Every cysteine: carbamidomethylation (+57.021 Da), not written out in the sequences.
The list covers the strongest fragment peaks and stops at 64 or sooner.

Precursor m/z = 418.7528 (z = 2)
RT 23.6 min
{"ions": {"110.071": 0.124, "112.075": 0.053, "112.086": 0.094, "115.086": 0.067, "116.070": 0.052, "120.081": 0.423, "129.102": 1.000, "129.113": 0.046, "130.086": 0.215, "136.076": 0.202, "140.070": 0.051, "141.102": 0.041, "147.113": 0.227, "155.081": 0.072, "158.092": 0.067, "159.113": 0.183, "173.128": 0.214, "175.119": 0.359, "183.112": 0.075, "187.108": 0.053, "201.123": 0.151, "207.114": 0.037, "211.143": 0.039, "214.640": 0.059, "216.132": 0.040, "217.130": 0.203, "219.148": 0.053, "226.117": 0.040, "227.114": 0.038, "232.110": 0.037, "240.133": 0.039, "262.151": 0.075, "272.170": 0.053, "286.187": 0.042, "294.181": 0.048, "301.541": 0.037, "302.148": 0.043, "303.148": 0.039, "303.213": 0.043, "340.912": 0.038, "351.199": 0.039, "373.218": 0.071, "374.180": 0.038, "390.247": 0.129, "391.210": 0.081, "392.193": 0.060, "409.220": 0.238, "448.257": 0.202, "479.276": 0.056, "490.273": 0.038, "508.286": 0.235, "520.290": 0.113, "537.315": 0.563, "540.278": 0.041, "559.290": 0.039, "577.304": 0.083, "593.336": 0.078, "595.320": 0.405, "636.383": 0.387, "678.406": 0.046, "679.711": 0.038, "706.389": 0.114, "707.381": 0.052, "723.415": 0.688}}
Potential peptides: {"ISVFSRK": 0.99}
Mods: none
Molecular formula: C38H65N11O10
Theoretical neutral mass: 835.4916 Da
Error: -0.6 ppm
Explained intensity: 57%
Precursor neutral mass: 835.491 Da
Residues the ladder does not order: none
Assignments: 112.09 -> imm(R-NH3) | 120.08 -> imm(F) | 129.10 -> y1-H2O | 129.11 -> imm(R) | 130.09 -> y1-NH3 | 147.11 -> y1 | 159.11 -> int SV-CO | 173.13 -> a2 | 183.11 -> b2-H2O | 187.11 -> int SV | 201.12 -> b2 | 286.19 -> y2-NH3 | 303.21 -> y2 | 373.22 -> y3-NH3 | 390.25 -> y3 | 391.21 -> int FSR | 520.29 -> y4-NH3 | 537.32 -> y4 | 636.38 -> y5 | 706.39 -> y6-NH3 | 723.42 -> y6

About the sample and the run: Recorded for this sample: run type: standard. The spectra were recorded with HCD fragmentation. Sample: chemically synthesised peptides.